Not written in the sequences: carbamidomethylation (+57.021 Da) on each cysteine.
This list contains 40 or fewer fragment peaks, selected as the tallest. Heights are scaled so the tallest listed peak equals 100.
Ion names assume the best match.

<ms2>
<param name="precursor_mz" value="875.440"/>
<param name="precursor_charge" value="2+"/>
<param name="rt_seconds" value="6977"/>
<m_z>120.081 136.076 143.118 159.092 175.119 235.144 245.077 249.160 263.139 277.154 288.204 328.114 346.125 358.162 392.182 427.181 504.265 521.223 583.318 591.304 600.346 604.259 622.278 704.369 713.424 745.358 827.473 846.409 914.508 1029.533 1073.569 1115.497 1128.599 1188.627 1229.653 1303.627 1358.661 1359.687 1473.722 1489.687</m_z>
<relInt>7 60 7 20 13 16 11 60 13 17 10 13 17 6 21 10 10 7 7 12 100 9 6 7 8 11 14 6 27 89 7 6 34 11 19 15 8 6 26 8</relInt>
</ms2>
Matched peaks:
- 175.119: y1 +R
- 288.204: y2 +L
- 600.346: y5 +PTN
- 713.424: y6 +I
- 827.473: y7 +N
- 914.508: y8 +S
- 1029.533: y9 +N[Deamidated]
- 1128.599: y10 +V
- 1229.653: y11 +T
- 1473.722: y13 +DE
- 277.154: b2 +YI
- 392.182: b3 +D
- 521.223: b4 +E
- 622.278: b5 +T
- 583.318: y5-NH3
- 604.259: b5-H2O
- 249.160: a2
- 245.077: int. DE
- 328.114: int. DET-H2O
- 346.125: int. DET
- 358.162: int. IDE
- 136.076: Imm-Y
Plausible peptides:
1) YIDETVN[Deamidated]SNIPTNLR, confident
Modifications: deamidation on N7
Molecular formula: C75H120N20O28
Theoretical neutral mass: 1748.8581 Da
Bond coverage: 11 of 14
From protein: Fibrinogen beta chain (FGB, P02675)
Precursor neutral mass: 1748.865 Da
Residues whose order the peaks leave open: Y1-I2, P11-N13

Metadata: This sample is of Homo sapiens origin. Sample details: material: formalin-fixed paraffin-embedded tumor tissue; clinical group: diffuse large B-cell lymphoma; mixed: patient tumor and super-SILAC cell line standard; extract: tryptic peptides, strong anion exchange fractionation. Fragmentation: HCD.